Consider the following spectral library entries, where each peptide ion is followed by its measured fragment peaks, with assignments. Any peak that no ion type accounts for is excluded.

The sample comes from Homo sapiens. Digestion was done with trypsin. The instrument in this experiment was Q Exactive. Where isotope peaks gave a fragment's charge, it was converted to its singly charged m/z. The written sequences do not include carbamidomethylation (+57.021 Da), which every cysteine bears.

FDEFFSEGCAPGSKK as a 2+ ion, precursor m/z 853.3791
> 120.08:71 = imm(F)
> 129.10:21 = y1-H2O
> 130.09:13 = y1-NH3
> 147.11:16 = y1
> 216.13:4 = int. SK
> 235.11:26 = a2
> 245.08:21 = int. DE
> 249.12:10 = int. EF-CO
> 263.10:89 = b2
> 267.15:13 = int. FF-CO
> 277.12:14 = int. EF
> 295.14:10 = int. FF
> 364.15:14 = a3
> 370.21:29 = int. PGSK
> 392.14:100 = b3
> 498.30:5 = y5-H2O
> 511.22:17 = a4
> 516.31:94 = y5
> 539.21:23 = b4
> 584.28:5 = y11 2+
> 587.35:17 = y6
> 657.81:9 = y12 2+
> 713.32:5 = y13-H2O 2+
> 722.34:9 = y13 2+
> 747.38:5 = y7
> 779.85:5 = y14 2+
> 804.40:45 = y8
> 844.37:4 = prec-H2O 2+
> 933.45:28 = y9
> 1002.46:5 = y10-H2O
> 1020.48:95 = y10
> 1167.54:65 = y11
> 1314.61:22 = y12
Assignment confidence: confident, 99%

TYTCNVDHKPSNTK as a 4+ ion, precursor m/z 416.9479
> 129.10:35 = y1-H2O
> 130.09:8 = y1-NH3
> 133.04:5 = imm(C(cam))
> 136.08:79 = imm(Y)
> 147.11:7 = y1
> 237.12:100 = a2
> 253.09:8 = int. DH
> 262.08:8 = int. TC
> 265.12:8 = b2
> 275.08:6 = int. CN
> 463.74:7 = y8 2+
> 546.29:60 = y5
> 561.78:5 = y10-NH3 2+
> 570.29:6 = y10 2+
> 674.39:5 = y6
> 811.44:32 = y7
Assignment confidence: confident, 99%